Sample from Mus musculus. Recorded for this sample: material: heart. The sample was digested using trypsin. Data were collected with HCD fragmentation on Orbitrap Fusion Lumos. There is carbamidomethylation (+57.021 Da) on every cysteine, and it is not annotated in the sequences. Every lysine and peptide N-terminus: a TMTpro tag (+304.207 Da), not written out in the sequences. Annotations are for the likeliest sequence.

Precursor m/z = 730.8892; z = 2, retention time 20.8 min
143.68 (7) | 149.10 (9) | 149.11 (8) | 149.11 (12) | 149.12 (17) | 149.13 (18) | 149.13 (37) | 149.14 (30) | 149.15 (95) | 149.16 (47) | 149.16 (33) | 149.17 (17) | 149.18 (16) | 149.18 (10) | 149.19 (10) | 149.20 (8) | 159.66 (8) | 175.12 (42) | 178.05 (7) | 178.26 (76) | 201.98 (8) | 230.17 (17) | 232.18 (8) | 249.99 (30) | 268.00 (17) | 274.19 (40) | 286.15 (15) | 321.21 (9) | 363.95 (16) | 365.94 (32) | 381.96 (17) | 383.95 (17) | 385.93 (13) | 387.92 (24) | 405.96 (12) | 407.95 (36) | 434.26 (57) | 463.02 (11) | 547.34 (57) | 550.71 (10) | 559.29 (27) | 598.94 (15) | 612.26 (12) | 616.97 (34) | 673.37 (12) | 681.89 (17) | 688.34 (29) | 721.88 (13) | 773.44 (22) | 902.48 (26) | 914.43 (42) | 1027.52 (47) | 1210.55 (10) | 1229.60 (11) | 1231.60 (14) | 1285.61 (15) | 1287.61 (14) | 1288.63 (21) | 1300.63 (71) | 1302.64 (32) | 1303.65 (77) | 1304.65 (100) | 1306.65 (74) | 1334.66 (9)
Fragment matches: y1 (175.12), y4 (559.29), y5 (688.34), y7 (914.43), y8 (1027.52), b1 (434.26), b2 (547.34), b4 (773.44), b5 (902.48), y2-NH3 (286.15), precursor-H2O++ (721.88), int PEEQQ (612.26)
Leading candidate: ELPEEQQQR
Confidence: 99%
Lower-ranked matches: n/a
Modified residues: only the fixed ones
Molecular formula: C55[13C]7H102N16[15N]2O22
Explained intensity: 23%
Protein's organism: Mus musculus
Precursor neutral mass: 1459.764 Da
Stretches of unproven order: P3-E4